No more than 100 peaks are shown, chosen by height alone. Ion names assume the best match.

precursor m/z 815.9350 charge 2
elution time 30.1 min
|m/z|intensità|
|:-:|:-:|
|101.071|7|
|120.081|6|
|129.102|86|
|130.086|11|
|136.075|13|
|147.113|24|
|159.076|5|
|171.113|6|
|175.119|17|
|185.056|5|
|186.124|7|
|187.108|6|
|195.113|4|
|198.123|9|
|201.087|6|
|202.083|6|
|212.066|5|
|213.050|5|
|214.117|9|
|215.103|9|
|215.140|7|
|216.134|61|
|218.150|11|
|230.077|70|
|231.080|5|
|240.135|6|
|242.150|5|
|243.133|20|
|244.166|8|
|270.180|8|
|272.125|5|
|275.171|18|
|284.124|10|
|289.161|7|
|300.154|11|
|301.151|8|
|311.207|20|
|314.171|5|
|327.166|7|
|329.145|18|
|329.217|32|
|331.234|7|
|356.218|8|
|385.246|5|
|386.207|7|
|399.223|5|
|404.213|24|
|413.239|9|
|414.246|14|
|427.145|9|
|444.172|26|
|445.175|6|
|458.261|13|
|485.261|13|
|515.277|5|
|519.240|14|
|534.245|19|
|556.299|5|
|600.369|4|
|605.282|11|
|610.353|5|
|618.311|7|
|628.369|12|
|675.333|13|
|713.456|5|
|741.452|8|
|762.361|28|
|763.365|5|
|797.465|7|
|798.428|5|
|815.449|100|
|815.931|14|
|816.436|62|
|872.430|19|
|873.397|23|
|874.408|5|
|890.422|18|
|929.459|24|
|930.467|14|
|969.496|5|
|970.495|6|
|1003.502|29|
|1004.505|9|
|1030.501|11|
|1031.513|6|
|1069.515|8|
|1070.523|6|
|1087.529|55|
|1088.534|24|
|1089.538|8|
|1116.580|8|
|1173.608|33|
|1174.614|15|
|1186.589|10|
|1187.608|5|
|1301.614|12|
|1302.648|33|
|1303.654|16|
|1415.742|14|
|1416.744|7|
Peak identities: 147.11 y1 +K | 218.15 y2 +A | 275.17 y3 +G | 404.21 y4 +E | 519.24 y5 +D | 618.31 y6 +V | 675.33 y7 +G | 762.36 y8 +S | 890.42 y9 +Q | 1003.50 y10 +I | 1116.58 y11 +L | 1173.61 y12 +G | 1302.65 y13 +E | 1415.74 y14 +I | 216.13 b2 +SK | 329.22 b3 +I | 458.26 b4 +E | 515.28 b5 +G | 628.37 b6 +L | 741.45 b7 +I | 129.10 y1-H2O | 130.09 y1-NH3 | 386.21 y4-H2O | 873.40 y9-NH3 | 198.12 b2-H2O | 311.21 b3-H2O | 610.35 b6-H2O | 600.37 a6 | 713.46 a7 | 815.93 precursor^2 | 272.13 internal GVD | 300.15 internal IEG | 413.24 internal IEGL | 101.07 Q immonium | 763.37 y8 M+1 | 874.41 y9-NH3 M+1 | 1004.51 y10 M+1 | 1174.61 y12 M+1 | 1303.65 y13 M+1 | 1416.74 y14 M+1
Putative peptide: SKIEGLIQSGVDEGAK, probability 99%
Modified residues: none; Formula: C69H119N19O26; Explained intensity: 46%; Bonds covered: 14 of 15; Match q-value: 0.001; Protein: Aldehyde dehydrogenase domain-containing protein (PCOR1329_LOCUS70195, A0ABN9WWG6); Position in protein: 357-372; Order taken from the database: S1-K2

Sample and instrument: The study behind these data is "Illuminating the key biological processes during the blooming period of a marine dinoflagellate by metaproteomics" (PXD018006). Origin (species): Prorocentrum donghaiense. Recorded for this sample: material: cells (field phytoplankton); setting: coastal sea, dinoflagellate bloom area; extract: tryptic peptides, high-pH reversed-phase fraction. Proteolysis: trypsin. Spectra were acquired by HCD fragmentation; the instrument was Q Exactive HF.